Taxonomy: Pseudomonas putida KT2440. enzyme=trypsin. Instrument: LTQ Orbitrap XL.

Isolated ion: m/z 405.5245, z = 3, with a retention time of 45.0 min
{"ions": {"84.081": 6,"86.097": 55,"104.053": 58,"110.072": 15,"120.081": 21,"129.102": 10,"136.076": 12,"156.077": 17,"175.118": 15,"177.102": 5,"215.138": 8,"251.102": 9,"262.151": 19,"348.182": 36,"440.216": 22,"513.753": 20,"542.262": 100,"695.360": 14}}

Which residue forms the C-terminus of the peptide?
Arginine (R)

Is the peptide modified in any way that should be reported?
No reportable modification.

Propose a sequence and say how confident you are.
MGFGSTRSESR [0.99]

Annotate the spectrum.
542.262 (y10 2+), 104.053 (M immonium), 440.216 (y8 2+), 120.081 (F immonium), 513.753 (y9 2+), 262.151 (y2), 175.118 (y1)